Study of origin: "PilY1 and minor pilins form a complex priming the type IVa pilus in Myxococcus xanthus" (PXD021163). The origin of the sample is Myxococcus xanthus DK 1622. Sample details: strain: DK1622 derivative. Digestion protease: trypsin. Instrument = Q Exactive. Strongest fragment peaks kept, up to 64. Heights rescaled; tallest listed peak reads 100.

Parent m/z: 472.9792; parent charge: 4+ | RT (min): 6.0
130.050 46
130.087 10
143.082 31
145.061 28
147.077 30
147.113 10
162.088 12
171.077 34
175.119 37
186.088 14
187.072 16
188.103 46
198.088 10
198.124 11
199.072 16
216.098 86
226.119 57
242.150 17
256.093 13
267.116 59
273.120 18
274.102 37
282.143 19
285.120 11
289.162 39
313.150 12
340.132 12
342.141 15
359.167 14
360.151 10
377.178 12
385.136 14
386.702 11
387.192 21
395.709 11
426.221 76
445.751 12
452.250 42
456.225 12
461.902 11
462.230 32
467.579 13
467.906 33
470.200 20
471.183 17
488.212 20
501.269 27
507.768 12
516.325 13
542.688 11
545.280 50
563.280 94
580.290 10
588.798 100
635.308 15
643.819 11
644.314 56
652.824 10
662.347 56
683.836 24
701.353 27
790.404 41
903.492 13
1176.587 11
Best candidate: NTSGQPQSGELQVHHNR - 0.99
Molecular formula: C76H121N29O28
Error: -3.1 ppm
Share of listed intensity explained: 73%
Protein: Membrane protein insertase YidC (yidC, Q1CVG1)
Residues: 215-231
Species: Myxococcus xanthus
Measured neutral mass: 1887.888 Da
Order not shown by the fragments: N1-T2, S3-G4, G9-E10
Assignments:
mz,ion
145.061,int(SG)
175.119,y1
186.088,int(GQ)
187.072,int(GE)
188.103,a2
198.088,b2-H2O
198.124,int(QP-CO)
199.072,b2-NH3
216.098,b2
226.119,int(QP)
242.150,int(LQ)
256.093,int(SGE-H2O)
273.120,int(SGQ)
274.102,int(SGE)
282.143,y4^2+
285.120,b3-H2O
289.162,y2
313.150,int(PQS)
342.141,b4-H2O
360.151,b4
387.192,y6-NH3^2+
395.709,y6^2+
426.221,y3
452.250,y7^2+
467.906,y12^3+
470.200,b5-H2O
471.183,b5-NH3
488.212,b5
507.768,y8-H2O^2+
545.280,y9^2+
563.280,y4
580.290,y10-NH3^2+
588.798,y10^2+
643.819,y11-H2O^2+
644.314,y11-NH3^2+
652.824,y11^2+
662.347,y5
701.353,y12^2+
790.404,y6
903.492,y7
1176.587,y10